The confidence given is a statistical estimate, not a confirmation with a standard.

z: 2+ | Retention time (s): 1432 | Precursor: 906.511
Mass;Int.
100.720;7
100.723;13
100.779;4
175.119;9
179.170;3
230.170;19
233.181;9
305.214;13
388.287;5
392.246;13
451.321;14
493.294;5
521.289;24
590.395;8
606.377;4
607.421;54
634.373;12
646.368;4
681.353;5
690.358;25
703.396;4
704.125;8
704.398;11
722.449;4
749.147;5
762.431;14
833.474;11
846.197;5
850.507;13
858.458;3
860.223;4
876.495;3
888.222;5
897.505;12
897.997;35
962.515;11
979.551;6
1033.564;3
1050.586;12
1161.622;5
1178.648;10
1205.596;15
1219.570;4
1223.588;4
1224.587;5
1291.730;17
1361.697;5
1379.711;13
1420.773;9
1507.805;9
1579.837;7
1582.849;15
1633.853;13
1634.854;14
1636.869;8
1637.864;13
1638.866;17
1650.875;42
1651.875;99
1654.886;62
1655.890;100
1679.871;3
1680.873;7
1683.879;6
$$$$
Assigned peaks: 451.321 y1, 607.421 y2, 722.449 y3, 850.507 y4, 979.551 y5, 1050.586 y6, 1178.648 y7, 1291.730 y8, 646.368 y8(2+), 1420.773 y9, 392.246 b1, 521.289 b2, 634.373 b3, 762.431 b4, 833.474 b5, 962.515 b6, 1205.596 b8, 1361.697 b9, 681.353 b9(2+), 590.395 y2-NH3, 1033.564 y6-NH3, 1161.622 y7-NH3, 493.294 a2, 606.377 a3, 897.505 precursor-H2O(2+), 897.997 precursor-NH3(2+), 305.214 whole tag
Potential peptides:
1. (tmtpro)-SEIQAEQDRK(tmtpro), 0.99
PTMs: a TMTpro tag on the N-terminus and a TMTpro tag on K10
Elemental formula: C64[13C]14H132N18[15N]4O26
Theoretical neutral mass: 1811.0034 Da
Matched intensity: 37%
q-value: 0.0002
Protein match: MICOS complex subunit MIC60 (IMMT, Q16891)
Order not shown by the fragments: none

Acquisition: Sample details: organism: Homo sapiens; influenza A virus; strain: A549; material: cells; fraction: F14. The peptides come from proteins digested with trypsin. The technique used to fragment the peptides was HCD.